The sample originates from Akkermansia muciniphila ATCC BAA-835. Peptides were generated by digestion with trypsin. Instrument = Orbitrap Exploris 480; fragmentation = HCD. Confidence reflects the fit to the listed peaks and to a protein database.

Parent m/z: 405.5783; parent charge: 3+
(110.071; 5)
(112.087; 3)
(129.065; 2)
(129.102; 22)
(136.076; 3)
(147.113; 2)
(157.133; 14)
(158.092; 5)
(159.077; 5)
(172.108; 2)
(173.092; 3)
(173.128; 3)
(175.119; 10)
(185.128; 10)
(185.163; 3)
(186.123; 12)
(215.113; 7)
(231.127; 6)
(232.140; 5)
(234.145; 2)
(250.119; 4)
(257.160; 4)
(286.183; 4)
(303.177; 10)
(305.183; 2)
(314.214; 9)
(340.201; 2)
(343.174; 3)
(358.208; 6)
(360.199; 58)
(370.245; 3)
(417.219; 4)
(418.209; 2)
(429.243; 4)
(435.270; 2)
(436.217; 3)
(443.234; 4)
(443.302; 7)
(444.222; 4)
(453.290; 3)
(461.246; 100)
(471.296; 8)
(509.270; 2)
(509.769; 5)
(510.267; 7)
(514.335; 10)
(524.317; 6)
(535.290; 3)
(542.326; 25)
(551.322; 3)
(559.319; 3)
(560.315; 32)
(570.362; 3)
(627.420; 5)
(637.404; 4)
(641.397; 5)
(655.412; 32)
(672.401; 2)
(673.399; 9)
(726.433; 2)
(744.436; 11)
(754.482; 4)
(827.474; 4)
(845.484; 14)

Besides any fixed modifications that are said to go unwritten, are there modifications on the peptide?
Negative.

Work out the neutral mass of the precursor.
Applying (m/z − 1.00728) × 3 yields 1213.713 Da.

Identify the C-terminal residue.
Arginine [R].

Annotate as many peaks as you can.
y1 = 175.12 | y2 = 232.14 | y3 = 303.18 | y4 = 360.20 | y5 = 461.25 | y5^2 = 231.13 | y6 = 560.32 | y7 = 673.40 | y8 = 744.44 | y9 = 845.48 | y12^2 = 551.32 | b2 = 185.13 | b4 = 370.25 | b5 = 471.30 | b6 = 542.33 | b7 = 655.41 | b8 = 754.48 | y1-17 = 158.09 | y2-17 = 215.11 | y4-17 = 343.17 | y5-18 = 443.23 | y5-17 = 444.22 | y9-18 = 827.47 | b6-18 = 524.32 | b7-18 = 637.40 | a2 = 157.13 | a6 = 514.34 | a7 = 627.42 | int AG = 129.07 | int TG = 159.08 | int TA = 173.09 | int GK = 186.12 | int AGK = 257.16 | int AGKT = 358.21 | imm(R-17) = 112.09

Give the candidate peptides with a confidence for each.
LAGKTAIVTGAGR
Match confidence: high
Competing matches: none

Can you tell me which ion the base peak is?
mz=461.246; ion=y5; description=the last 5 residues (TGAGR), charge 1+